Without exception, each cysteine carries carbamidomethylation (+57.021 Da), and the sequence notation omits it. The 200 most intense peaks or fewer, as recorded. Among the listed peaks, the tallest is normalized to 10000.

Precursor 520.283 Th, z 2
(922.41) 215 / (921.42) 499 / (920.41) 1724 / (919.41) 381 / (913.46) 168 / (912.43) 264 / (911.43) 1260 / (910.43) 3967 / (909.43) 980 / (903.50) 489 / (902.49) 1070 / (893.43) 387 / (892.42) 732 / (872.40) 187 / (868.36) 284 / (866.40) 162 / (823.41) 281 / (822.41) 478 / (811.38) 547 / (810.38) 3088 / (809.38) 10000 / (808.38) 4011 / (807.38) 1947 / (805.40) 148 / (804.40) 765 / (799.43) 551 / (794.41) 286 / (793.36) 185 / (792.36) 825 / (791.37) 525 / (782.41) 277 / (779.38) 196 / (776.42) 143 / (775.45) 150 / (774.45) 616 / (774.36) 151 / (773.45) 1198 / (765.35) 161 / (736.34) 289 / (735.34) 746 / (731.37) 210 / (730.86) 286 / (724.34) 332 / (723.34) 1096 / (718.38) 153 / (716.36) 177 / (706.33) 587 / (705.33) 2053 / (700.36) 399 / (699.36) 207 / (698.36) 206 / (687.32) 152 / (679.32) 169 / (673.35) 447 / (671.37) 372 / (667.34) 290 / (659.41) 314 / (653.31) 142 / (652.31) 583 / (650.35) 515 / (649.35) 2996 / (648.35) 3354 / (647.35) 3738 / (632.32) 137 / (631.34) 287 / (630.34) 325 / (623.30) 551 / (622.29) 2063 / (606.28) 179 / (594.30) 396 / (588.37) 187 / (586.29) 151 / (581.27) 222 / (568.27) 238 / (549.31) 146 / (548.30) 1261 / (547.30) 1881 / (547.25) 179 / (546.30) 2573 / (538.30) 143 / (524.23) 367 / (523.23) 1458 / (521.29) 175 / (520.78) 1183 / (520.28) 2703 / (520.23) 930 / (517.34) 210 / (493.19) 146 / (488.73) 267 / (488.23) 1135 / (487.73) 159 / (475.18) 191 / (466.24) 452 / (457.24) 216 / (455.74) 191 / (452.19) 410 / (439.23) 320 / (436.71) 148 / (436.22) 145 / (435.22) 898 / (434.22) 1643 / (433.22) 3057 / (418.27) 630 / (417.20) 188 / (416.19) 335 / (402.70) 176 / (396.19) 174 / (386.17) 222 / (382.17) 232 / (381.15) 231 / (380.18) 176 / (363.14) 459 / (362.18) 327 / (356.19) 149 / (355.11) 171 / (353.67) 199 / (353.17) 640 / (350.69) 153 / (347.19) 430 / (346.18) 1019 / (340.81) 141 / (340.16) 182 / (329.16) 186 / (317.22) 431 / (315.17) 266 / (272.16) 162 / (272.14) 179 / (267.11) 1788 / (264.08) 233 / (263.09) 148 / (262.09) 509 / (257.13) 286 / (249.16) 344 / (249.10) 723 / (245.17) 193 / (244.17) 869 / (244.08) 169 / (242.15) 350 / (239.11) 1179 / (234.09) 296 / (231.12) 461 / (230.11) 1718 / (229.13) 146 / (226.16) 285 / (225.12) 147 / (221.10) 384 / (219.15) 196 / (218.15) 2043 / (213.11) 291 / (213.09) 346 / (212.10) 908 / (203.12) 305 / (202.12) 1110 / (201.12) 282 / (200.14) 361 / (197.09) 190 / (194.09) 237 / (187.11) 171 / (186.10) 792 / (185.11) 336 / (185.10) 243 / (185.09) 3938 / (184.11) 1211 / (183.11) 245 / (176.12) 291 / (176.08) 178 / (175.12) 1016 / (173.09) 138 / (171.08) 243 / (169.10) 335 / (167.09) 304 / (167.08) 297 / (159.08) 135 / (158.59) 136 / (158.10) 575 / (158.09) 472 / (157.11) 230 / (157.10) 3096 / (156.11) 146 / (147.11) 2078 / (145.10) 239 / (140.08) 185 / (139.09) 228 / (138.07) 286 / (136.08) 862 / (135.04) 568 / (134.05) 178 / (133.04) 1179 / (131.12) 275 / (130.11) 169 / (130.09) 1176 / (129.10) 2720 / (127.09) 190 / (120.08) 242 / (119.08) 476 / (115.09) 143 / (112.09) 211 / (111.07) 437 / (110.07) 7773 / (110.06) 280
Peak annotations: 147.11 y1 +K, 218.15 y2 +A, 317.22 y3 +V, 418.27 y4 +T, 517.34 y5 +V, 588.37 y6 +A, 659.41 y7 +A, 773.45 y8 +N, 902.49 y9 +E, 267.11 b2 +HE, 381.15 b3 +N, 452.19 b4 +A, 523.23 b5 +A, 622.29 b6 +V, 723.34 b7 +T, 362.18 b7++, 822.41 b8 +V, 129.10 y1-H2O, 130.09 y1-NH3, 200.14 y2-H2O, 201.12 y2-NH3, 249.10 b2-H2O, 363.14 b3-H2O, 705.33 b7-H2O, 353.17 b7-H2O++, 804.40 b8-H2O, 402.70 b8-H2O++, 239.11 a2, 594.30 a6, 794.41 a8, 520.28 parent++, 242.15 int AAV, 257.13 int NAA, 272.16 int AVT, 356.19 int NAAV, 386.17 int ENAA, 110.07 imm H, 111.07 imm H 13C, 130.11 y1-H2O 13C, 219.15 y2 13C, 353.67 b7-H2O++ 13C, 520.78 parent++ 13C, 521.29 parent++ 13C2, 524.23 b5 13C, 623.30 b6 13C, 706.33 b7-H2O 13C, 724.34 b7 13C, 774.45 y8 13C, 775.45 y8 13C2, 805.40 b8-H2O 13C, 823.41 b8 13C, 903.50 y9 13C
Interpretation: HENAAVTVAK (confidence 0.90)
Modifications: none
Elemental formula: C44H74N14O15
Explained intensity: 31%
Bond coverage: 9 of 9
Neutral mass: 1038.551 Da

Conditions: The peptides come from proteins digested with trypsin. For these measurements the instrument was Orbitrap Exploris 480 and fragmentation was done by HCD.